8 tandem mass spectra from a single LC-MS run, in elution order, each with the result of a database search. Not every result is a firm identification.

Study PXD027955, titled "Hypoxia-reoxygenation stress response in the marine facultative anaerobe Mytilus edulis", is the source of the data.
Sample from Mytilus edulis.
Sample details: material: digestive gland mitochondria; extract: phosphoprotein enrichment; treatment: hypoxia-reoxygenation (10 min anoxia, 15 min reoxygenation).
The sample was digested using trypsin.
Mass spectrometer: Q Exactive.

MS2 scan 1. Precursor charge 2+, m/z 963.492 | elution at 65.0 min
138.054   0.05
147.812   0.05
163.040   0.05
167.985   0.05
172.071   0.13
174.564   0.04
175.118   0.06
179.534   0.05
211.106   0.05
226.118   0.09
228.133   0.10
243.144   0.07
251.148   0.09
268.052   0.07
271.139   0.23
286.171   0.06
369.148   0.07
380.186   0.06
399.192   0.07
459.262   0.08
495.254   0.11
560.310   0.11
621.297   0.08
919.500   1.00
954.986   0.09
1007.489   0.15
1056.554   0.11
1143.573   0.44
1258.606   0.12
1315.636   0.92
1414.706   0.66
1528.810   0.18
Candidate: GNVQLVGDSHPYVTAVNR, probability 99%
Molecular formula: C83H132N26O27 | Cleavages seen: 12 of 17
Fragment ions: [(175.118, "y1+"), (459.262, "y4+"), (560.310, "y5+"), (919.500, "y8+"), (1056.554, "y9+"), (1143.573, "y10+"), (1258.606, "y11+"), (1315.636, "y12+"), (1414.706, "y13+"), (172.071, "b2+"), (271.139, "b3+"), (399.192, "b4+"), (1007.489, "b10+"), (621.297, "y11-NH3++"), (495.254, "b5-NH3+"), (243.144, "a3+"), (954.986, "prec-NH3++"), (228.133, "int(VQ)")]

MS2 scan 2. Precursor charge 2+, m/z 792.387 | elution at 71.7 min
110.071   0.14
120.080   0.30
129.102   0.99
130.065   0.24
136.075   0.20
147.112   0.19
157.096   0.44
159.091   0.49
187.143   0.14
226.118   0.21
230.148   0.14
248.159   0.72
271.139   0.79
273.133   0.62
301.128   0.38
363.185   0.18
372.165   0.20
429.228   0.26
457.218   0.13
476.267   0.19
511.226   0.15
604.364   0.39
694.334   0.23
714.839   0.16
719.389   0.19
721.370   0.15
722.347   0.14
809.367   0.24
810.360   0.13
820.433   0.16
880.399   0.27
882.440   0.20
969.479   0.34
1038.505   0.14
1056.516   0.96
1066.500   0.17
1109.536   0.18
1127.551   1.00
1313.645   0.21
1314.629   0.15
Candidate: GVNWASSYDKLDTK, probability 99%
Molecular formula: C70H106N18O24 | Cleavages seen: 11 of 13
Fragment ions: [(147.112, "y1+"), (248.159, "y2+"), (363.185, "y3+"), (476.267, "y4+"), (604.364, "y5+"), (719.389, "y6+"), (969.479, "y8+"), (1056.516, "y9+"), (1127.551, "y10+"), (157.096, "b2+"), (271.139, "b3+"), (457.218, "b4+"), (230.148, "y2-H2O+"), (1038.505, "y9-H2O+"), (1109.536, "y10-H2O+"), (511.226, "b5-NH3+"), (129.102, "a2+"), (273.133, "int(NW-CO)"), (301.128, "int(NW)"), (372.165, "int(NWA)"), (136.075, "imm Y"), (159.091, "imm W")]

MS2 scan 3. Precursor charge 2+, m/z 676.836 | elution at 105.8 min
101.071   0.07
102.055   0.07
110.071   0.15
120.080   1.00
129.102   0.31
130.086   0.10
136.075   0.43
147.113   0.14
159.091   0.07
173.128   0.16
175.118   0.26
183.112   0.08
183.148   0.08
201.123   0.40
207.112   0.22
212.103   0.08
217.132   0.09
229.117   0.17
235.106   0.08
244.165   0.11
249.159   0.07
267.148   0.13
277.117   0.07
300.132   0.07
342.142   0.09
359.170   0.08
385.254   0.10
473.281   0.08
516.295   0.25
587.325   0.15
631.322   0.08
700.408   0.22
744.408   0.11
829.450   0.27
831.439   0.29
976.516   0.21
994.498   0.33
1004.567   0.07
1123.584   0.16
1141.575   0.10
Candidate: no confident match
Some peaks fit a peptide that may have been co-isolated: EVFFELNGQLR, charge 2, m/z 676.35; its peaks: y1+ 175.118, b2+ 229.117, y4+ 473.281, y5+ 587.325, y6+ 700.408, y7+ 829.450, y8+ 976.516, y9+ 1123.584

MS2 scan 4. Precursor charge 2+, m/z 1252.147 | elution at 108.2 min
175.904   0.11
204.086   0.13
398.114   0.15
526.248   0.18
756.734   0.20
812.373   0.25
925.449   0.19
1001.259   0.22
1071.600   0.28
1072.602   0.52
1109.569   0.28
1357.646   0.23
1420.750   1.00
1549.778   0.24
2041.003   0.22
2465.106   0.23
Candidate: QMPTIAANQQPTIAIITANYSEK, probability 60%
Fragment ions: [(526.248, "y4+"), (812.373, "y7+"), (925.449, "y8+"), (1109.569, "y10+"), (1420.750, "y13+")]

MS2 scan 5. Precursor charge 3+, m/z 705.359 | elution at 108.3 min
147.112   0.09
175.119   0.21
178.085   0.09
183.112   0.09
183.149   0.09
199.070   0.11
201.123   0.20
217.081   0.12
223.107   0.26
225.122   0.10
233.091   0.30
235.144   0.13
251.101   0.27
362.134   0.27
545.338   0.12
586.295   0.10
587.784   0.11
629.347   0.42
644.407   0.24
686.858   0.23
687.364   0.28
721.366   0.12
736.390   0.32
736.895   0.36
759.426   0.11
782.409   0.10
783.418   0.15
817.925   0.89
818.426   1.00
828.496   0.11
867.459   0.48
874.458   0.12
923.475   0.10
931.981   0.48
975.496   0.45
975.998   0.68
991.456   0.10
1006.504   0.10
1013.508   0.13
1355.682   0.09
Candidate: unidentified

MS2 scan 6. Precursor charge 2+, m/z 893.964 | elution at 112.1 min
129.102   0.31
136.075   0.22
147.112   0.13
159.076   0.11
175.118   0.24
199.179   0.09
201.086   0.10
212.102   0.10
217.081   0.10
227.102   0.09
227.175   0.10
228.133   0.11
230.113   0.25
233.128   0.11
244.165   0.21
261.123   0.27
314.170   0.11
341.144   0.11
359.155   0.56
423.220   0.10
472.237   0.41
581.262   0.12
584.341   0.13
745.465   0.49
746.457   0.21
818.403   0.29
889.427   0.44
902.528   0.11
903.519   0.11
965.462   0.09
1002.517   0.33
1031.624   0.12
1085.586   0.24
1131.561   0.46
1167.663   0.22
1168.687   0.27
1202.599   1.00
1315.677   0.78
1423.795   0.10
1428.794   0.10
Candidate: SAAEIIAELAKQEEER, probability 99%
Molecular formula: C75H127N21O29 | Cleavages seen: 10 of 15
Fragment ions: [(175.118, "y1+"), (818.403, "y6+"), (889.427, "y7+"), (1002.517, "y8+"), (1131.561, "y9+"), (1202.599, "y10+"), (1315.677, "y11+"), (159.076, "b2+"), (230.113, "b3+"), (359.155, "b4+"), (472.237, "b5+"), (212.102, "b3-H2O+"), (341.144, "b4-H2O+"), (199.179, "int(II-CO)"), (201.086, "int(AE)"), (227.175, "int(II)"), (314.170, "int(AEI)")]

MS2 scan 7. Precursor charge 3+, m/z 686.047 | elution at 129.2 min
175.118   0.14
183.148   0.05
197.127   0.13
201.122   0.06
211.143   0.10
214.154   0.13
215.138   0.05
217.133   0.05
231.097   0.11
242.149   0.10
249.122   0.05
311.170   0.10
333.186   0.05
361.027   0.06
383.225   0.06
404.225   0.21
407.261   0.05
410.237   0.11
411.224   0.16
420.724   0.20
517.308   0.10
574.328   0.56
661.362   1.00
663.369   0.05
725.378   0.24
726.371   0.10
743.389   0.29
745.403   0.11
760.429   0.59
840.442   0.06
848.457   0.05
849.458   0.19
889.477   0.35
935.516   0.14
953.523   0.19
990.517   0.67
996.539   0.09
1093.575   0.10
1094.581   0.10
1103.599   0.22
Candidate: no reliable match

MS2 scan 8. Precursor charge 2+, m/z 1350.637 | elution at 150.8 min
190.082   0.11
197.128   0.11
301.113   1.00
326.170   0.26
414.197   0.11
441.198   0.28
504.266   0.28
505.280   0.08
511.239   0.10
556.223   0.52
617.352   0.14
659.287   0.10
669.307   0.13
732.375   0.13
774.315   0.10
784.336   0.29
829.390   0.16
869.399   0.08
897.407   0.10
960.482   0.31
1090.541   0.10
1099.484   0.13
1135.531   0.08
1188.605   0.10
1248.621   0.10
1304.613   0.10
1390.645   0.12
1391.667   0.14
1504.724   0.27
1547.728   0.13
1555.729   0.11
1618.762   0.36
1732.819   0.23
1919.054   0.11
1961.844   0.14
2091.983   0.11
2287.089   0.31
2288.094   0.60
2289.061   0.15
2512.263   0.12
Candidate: DGQLPVEDDIDLSDVELDDLKDEL, probability 90%
Molecular formula: C114H182N26O49 | Cleavages seen: 9 of 23
Fragment ions: [(504.266, "y4+"), (617.352, "y5+"), (732.375, "y6+"), (960.482, "y8+"), (1188.605, "y10+"), (1390.645, "y12+"), (1618.762, "y14+"), (2287.089, "y20+"), (301.113, "b3+"), (414.197, "b4+"), (829.390, "y7-H2O+"), (1135.531, "y20-NH3++"), (326.170, "int(PVE)"), (441.198, "int(PVED)"), (556.223, "int(PVEDD)"), (669.307, "int(PVEDDI)"), (2288.094, "y20+ iso1")]